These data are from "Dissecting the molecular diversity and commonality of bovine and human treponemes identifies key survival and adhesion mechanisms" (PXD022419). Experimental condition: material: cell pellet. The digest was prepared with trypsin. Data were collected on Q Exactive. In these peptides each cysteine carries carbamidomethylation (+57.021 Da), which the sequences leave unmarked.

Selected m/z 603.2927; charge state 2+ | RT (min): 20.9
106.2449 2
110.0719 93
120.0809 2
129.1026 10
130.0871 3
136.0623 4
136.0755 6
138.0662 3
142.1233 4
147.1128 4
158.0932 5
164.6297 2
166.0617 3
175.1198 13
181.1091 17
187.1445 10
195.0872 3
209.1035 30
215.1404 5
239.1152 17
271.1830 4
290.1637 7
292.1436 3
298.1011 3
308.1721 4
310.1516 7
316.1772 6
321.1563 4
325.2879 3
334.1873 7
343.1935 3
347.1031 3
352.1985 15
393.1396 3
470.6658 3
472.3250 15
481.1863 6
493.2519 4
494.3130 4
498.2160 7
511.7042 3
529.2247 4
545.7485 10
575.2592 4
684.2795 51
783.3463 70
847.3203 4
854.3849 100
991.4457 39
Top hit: ITHAVGECYR
Chance of being right: 0.99
PTMs: only the fixed ones
Chemical formula: C51H80N16O16S
Theoretical neutral mass: 1204.5659 Da
Precursor mass error: +4.1 ppm
Explained intensity: 82%
Bonds covered: 7 of 9
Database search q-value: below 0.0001
Protein: Valine--tRNA ligase (valS, A0A0B7H1N8)
Observed mass: 1204.571 Da
Order taken from the database: I1-T2, C8-Y9
Fragment matches: 854.3849 [y(7)] | 110.0719 [imm(H)] | 783.3463 [y(6)] | 684.2795 [y(5)] | 991.4457 [y(8)] | 209.1035 [HA internal] | 181.1091 [HA-CO internal] | 239.1152 [TH internal] | 352.1985 [b(3)] | 175.1198 [y(1)] | 187.1445 [a(2)] | 290.1637 [b(6)(2+)] | 498.2160 [y(3)] | 334.1873 [b(3)-H2O] | 310.1516 [THA internal] | 481.1863 [y(3)-NH3] | 136.0755 [imm(Y)] | 158.0932 [y(1)-NH3] | 215.1404 [b(2)] | 308.1721 [HAV internal] | 321.1563 [y(2)-NH3] | 347.1031 [GEC internal] | 292.1436 [THA-H2O internal]